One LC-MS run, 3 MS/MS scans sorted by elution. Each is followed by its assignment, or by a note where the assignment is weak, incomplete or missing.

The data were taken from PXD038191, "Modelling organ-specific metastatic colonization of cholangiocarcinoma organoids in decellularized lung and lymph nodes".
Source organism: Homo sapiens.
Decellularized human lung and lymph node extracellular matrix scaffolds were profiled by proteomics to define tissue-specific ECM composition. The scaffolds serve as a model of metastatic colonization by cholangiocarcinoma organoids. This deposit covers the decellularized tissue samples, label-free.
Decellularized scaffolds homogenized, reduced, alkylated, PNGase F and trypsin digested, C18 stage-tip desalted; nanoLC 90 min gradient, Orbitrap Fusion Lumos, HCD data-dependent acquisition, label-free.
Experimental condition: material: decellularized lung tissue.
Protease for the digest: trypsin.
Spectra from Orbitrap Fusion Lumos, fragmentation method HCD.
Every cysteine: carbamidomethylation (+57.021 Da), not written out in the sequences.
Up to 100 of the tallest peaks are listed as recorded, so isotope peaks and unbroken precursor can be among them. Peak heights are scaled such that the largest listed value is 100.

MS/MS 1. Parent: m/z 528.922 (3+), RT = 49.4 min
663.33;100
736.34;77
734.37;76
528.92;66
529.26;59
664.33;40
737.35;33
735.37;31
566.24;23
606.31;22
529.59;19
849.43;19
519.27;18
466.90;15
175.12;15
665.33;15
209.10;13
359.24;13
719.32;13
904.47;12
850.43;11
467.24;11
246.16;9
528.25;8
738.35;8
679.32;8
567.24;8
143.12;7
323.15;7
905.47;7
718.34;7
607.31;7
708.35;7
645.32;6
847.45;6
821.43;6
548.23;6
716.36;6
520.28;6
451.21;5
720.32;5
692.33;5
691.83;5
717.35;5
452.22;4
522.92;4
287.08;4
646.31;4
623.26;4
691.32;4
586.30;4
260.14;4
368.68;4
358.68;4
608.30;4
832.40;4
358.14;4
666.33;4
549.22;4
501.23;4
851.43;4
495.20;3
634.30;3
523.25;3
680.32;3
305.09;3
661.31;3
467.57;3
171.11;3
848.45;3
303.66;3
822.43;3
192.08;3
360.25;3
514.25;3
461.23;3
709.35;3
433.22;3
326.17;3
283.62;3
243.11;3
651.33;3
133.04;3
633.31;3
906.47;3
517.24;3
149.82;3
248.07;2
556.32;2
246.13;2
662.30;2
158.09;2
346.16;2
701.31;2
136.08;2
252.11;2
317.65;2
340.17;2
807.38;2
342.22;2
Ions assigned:
y1 +R 175.12
y2 +A 246.16
y3 +L 359.24
y4 +C 519.27
y4^2 260.14
y5 +S 606.31
y5^2 303.66
y6 +G 663.33
y7 +A 734.37
y8 +L 847.45
y9 +G 904.47
b2 +AH 209.10
y1-NH3 158.09
y3-NH3 342.22
y6-H2O 645.32
y7-H2O 716.36
y7-H2O^2 358.68
p-H2O^3 522.92
p^3 528.92
LG-CO internal 143.12
LG internal 171.11
SC internal 248.07
GSC-H2O internal 287.08
GSC internal 305.09
imm C(cam) 133.04
y3 iso1 360.25
y4 iso1 520.28
p-H2O^3 iso1 523.25
p^3 iso1 529.26
p^3 iso2 529.59
y5 iso1 607.31
y6 iso1 664.33
y7 iso1 735.37
y8 iso1 848.45
y9 iso1 905.47
y9 iso2 906.47
Top candidate: AHN[Deamidated]Q[Deamidated]DLGLAGSCLAR (confidence 55%); else AHNQ[Deamidated]DLGLAGSCLAR selected as M+1 (confidence 20%); else AHN[Deamidated]QDLGLAGSCLAR selected as M+1 (confidence 15%)

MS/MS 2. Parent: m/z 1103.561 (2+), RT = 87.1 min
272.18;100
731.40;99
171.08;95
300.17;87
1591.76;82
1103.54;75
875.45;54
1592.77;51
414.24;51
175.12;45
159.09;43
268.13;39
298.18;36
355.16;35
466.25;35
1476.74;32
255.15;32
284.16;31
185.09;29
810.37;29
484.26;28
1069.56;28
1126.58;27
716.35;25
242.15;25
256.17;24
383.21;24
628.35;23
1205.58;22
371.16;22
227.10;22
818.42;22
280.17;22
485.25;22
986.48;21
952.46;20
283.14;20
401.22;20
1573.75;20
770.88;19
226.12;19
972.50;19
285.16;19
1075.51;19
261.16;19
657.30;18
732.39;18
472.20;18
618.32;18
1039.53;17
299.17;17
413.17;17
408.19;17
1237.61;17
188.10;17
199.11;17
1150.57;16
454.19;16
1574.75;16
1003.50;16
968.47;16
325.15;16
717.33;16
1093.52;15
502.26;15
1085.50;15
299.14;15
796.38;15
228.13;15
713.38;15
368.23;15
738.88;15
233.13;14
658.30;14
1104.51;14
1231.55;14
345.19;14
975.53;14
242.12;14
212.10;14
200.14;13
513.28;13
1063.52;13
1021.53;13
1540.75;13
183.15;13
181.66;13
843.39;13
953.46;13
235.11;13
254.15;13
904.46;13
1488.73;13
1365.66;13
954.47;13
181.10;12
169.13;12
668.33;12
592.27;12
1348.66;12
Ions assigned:
y7 731.40
y8 +S 818.42
y9 +G 875.45
y10 +Q 1003.50
y11 +F 1150.57
y12 +S 1237.61
y13 +Q 1365.66
y15 +PE 1591.76
y15^2 796.38
b2 +WL 300.17
b3 +T 401.22
b4 +T 502.26
y7-H2O 713.38
y10-NH3 986.48
y13-NH3 1348.66
y15-H2O 1573.75
b3-H2O 383.21
b4-H2O 484.26
b8-NH3 952.46
a2 272.18
GSP internal 242.12
PEQ internal 355.16
PSADT internal 472.20
imm W 159.09
b8-NH3 iso1 953.46
b8-NH3 iso2 954.47
y15-H2O iso1 1574.75
y15 iso1 1592.77
Top candidate: WLTTIPEQSFQGSPSADTLK (confidence 99%)

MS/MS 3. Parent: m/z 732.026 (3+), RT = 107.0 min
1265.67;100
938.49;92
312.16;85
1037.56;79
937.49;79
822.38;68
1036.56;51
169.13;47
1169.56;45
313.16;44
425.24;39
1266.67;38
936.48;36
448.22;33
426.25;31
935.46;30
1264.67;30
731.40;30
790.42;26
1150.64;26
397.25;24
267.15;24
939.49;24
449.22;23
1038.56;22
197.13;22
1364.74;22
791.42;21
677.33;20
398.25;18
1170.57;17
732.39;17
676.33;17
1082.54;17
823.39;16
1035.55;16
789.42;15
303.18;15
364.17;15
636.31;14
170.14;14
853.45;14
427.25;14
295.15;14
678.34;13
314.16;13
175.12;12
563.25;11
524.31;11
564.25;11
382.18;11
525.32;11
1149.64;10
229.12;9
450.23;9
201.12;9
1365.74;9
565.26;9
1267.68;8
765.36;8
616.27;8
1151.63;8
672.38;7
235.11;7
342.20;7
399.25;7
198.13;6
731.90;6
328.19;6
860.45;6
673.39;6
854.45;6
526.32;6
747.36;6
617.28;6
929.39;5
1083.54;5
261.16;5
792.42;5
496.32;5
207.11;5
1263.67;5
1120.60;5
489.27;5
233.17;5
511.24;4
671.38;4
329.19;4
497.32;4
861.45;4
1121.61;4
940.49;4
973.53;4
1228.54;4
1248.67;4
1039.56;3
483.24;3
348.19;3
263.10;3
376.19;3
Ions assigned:
y7 853.45
b10 929.39
b13 +LAD 1228.54
y11-NH3 1248.67
y7 iso1 854.45
Top candidate: ALDGPADSSDLADLPYIEFGK (confidence 70%)